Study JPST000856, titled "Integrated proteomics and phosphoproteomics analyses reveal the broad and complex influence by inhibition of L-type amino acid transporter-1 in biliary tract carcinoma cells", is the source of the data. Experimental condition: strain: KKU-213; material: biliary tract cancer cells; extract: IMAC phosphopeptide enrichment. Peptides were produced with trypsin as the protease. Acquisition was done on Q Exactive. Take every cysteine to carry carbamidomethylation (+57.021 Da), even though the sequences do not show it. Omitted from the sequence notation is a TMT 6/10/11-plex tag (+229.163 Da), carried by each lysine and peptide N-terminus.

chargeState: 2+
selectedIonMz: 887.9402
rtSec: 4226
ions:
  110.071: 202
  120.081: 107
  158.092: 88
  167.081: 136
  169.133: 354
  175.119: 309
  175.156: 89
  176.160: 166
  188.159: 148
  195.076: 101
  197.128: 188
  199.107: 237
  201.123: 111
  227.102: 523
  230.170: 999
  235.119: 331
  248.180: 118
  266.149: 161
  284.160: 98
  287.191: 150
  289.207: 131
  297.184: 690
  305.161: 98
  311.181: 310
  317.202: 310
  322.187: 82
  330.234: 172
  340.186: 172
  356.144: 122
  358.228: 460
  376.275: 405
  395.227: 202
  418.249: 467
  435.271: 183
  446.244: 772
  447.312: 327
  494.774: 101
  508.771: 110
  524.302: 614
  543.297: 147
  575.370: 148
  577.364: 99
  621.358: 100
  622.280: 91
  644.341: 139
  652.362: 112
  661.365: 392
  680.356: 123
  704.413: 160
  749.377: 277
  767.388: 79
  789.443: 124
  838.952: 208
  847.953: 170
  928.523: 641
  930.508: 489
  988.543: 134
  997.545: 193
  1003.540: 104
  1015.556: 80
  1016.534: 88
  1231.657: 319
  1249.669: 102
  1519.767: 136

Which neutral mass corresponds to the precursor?
Subtract 1.00728 from the m/z and multiply the result by 2: 1773.866 Da.

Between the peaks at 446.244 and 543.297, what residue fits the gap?
They sit 97.053 apart, and that matches proline (P) (residue mass 97.053).

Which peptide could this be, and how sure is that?
* SEPHS[+79.9663]PGIPEIFR (99%)

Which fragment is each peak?
110.07 is imm H | 120.08 is imm F | 158.09 is y1-NH3+ | 175.12 is y1+ | 230.17 is whole tag | 289.21 is a1+ | 305.16 is y2-NH3+ | 317.20 is b1+ | 322.19 is y2+ | 340.19 is int. IPE | 418.25 is a2+ | 435.27 is y3+ | 446.24 is b2+ | 508.77 is b8-H3PO4++ | 543.30 is b3+ | 644.34 is y5-NH3+ | 652.36 is a4+ | 661.37 is y5+ | 680.36 is b4+ | 749.38 is b5-H3PO4+ | 838.95 is prec-H3PO4++ | 928.52 is y8+ | 997.55 is y9-H3PO4+ | 1016.53 is b8-H3PO4+ | 1231.66 is y11-H3PO4+

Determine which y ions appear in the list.
y1, y2, y3, y5 and y8.

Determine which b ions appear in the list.
b1, b2, b3 and b4.

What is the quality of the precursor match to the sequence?
The mass error is +0.3 ppm, as the calculated m/z is 887.9400.

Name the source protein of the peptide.
Zinc finger protein 280C (ZNF280C, Q8ND82), residues 76 to 88.